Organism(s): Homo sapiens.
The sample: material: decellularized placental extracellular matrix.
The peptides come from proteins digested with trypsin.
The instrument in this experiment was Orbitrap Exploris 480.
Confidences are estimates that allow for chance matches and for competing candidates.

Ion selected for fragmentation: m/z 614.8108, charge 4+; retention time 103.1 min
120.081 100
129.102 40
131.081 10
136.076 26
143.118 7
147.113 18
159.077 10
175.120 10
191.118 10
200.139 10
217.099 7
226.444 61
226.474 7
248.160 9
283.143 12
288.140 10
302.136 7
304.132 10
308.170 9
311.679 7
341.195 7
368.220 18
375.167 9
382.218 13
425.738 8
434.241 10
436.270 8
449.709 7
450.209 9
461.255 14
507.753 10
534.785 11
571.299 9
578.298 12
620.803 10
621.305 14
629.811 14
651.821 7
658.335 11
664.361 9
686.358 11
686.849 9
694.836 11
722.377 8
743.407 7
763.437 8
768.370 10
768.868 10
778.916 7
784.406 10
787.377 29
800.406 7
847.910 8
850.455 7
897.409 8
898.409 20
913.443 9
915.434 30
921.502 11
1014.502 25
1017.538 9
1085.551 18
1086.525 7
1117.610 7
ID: LGHKPMVSAFSCLAVQESHWTK (99%)
Calculated monoisotopic mass: 2455.2141 Da; Error: +0.0 ppm; Bond coverage: 18 of 21; Taxon: Homo sapiens; Observed mass: 2455.214 Da; Order not shown by the fragments: L1-H3, P5-M6
Peak assignments: y1 at 147.11 | y2 at 248.16 | y3 at 434.24 | y4 at 571.30 | y5 at 658.34 | y6 at 787.38 | y7 at 915.43 | y8 at 1014.50 | y8++ at 507.75 | y9 at 1085.55 | y12++ at 694.84 | y13++ at 768.37 | b3 at 308.17 | b4 at 436.27 | b6 at 664.36 | b7 at 763.44 | b7++ at 382.22 | b8 at 850.46 | b8++ at 425.74 | b9 at 921.50 | b9++ at 461.26 | b10++ at 534.79 | b11++ at 578.30 | b12++ at 629.81 | b13++ at 686.36 | y1-H2O at 129.10 | y7-H2O at 897.41 | y7-NH3 at 898.41 | y7-NH3++ at 449.71 | b12-H2O++ at 620.80 | b12-NH3++ at 621.31 | a2 at 143.12 | SA-CO internal at 131.08 | SA internal at 159.08 | CLA internal at 288.14 | SCL internal at 304.13 | SCLA internal at 375.17 | immonium F at 120.08 | y13++ isotope at 768.87